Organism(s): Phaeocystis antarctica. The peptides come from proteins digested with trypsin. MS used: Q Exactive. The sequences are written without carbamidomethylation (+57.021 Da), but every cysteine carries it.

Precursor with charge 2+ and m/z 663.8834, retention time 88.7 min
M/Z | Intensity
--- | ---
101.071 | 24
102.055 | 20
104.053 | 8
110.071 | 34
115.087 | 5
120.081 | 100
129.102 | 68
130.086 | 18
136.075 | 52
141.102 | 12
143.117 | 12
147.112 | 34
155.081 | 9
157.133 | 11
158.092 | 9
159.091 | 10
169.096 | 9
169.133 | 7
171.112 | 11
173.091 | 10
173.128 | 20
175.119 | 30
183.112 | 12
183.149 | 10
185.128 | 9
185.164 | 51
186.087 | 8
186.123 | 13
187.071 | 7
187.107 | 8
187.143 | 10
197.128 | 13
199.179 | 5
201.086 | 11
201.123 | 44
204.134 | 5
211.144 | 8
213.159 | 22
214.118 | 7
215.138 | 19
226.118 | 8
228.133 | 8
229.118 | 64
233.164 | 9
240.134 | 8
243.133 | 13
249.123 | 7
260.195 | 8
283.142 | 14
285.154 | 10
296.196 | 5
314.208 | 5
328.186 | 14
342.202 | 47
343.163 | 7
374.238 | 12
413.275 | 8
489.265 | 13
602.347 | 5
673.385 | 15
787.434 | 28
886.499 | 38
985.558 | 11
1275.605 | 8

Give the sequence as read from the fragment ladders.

The precursor, m/z 663.8834 with charge state 2+, has neutral mass 1325.752 Da.

y series, C-terminal residue first, counted from water plus a proton (19.018):
y1 147.112: +128.094 = K
y2 260.195: +113.083 = L/I
y3 374.238: +114.043 = N
y4 489.265: +115.027 = D
y5 602.347: +113.082 = L/I
y6 673.385: +71.038 = A
y7 787.434: +114.049 = N
y8 886.499: +99.065 = V
y9 985.558: +99.059 = V
MH+ exceeds the last y ion by 341.20, corresponding to residues not identified by this step

Reading from the N-terminal end, the b series starts at a proton (1.007):
b2 229.118: +228.111 = perhaps D + L/I, or E + V, or M + P (order unknown)
b3 342.202: +113.084 = L/I

These singly charged ions give only part of the sequence: [gap 228.111]LVVNALDNLK. L = Leu or Ile.

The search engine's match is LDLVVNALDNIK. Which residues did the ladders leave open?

228.111 Da is LD, whose residues add up to 228.111.
Calculated mass 1325.755 Da; observed 1325.752 Da.

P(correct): 99%
Interpreted peaks:
y1-18 129.102
y1-17 130.086
y1 147.112
a2 201.123
b2 229.118
y2 260.195
int(VNA) 285.154
a3 314.208
int(DLV) 328.186
b3 342.202
y3 374.238
y4 489.265
y5 602.347
y6 673.385
y7 787.434
y8 886.499
y9 985.558